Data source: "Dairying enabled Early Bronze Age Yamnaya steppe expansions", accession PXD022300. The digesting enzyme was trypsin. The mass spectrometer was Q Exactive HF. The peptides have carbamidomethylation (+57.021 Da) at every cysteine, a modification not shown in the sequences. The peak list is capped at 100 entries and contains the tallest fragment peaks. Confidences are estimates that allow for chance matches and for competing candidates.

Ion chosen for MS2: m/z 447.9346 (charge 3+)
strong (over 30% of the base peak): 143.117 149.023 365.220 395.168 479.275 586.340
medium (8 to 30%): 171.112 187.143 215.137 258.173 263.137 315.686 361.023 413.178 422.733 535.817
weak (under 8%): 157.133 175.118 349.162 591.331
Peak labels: 175.118 (y1 +R), 258.173 (y4(2+) +RLA), 315.686 (y5(2+) +D), 365.220 (y6(2+) +V), 422.733 (y7(2+) +D), 479.275 (y8(2+) +L), 535.817 (y9(2+) +L), 586.340 (y10(2+) +T), 171.112 (b2 +AV), 143.117 (a2), 187.143 (int. TL-28), 215.137 (int. TL)
What it could be: {"AVTLLDVDRLAR": "99%"}
Formula: C58H104N18O18
Theoretical neutral mass: 1340.7776 Da
Intensity explained: 76%
Bond coverage: 8 of 11
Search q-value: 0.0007
Neutral mass: 1340.782 Da
Stretches of unproven order: A1-V2, R9-A11